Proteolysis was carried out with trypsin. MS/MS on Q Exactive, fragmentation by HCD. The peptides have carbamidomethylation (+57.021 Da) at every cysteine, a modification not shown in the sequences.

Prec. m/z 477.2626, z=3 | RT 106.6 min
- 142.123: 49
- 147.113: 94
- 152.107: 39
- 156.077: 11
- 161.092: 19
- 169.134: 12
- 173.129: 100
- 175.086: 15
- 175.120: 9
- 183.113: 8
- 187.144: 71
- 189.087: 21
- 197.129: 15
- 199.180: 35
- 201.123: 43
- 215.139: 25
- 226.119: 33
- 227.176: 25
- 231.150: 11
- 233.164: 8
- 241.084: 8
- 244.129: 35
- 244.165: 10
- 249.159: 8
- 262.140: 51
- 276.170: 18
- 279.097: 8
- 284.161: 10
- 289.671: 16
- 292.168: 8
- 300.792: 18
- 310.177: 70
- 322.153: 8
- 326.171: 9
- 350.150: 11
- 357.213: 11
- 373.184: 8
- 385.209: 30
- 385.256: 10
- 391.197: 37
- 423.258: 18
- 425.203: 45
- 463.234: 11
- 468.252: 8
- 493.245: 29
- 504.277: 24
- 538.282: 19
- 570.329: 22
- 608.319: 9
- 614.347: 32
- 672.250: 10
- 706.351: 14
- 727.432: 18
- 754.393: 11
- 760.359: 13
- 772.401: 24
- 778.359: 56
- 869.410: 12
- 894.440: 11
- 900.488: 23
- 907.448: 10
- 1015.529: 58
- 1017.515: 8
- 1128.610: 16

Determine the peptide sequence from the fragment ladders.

The neutral mass of the precursor (m/z 477.2626, 3+) is 1428.766 Da.

y-ion series, C-terminus onward, starting at 19.018 (water plus a proton):
y1 147.113: +128.095 = K
y2 310.177: +163.064 = Y
y3 423.258: +113.081 = L/I
y4 570.329: +147.071 = F
y ion 772.401: +202.072 = a gap that fits A + M, or D + S (order open)
y ion 900.488: +128.087 = K
y ion 1015.529: +115.041 = D
y ion 1128.610: +113.081 = L/I
Subtracting the last y ion from MH+: 301.16 = a gap (residues unknown)

Combined: <301.16>LDK<202.072>FLYK. These steps give only the mass of each gap. Leu and Ile weigh the same, so both are written L.

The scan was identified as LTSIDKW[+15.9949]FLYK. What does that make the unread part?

LTS accounts for the 301.16 gap (calc. 301.164).
W[+15.9949] accounts for the 202.072 gap (calc. 202.074).
Calculated mass 1428.765 Da; observed 1428.766 Da.

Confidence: 90%
Peaks accounted for:
- 147.113: y1
- 187.144: a2
- 197.129: b2-H2O
- 215.139: b2
- 284.161: b3-H2O
- 292.168: y2-H2O
- 310.177: y2
- 357.213: int IDK
- 423.258: y3
- 463.234: int W[+15.9949]FL
- 570.329: y4
- 608.319: y9^2
- 772.401: y5
- 900.488: y6
- 1015.529: y7
- 1128.610: y8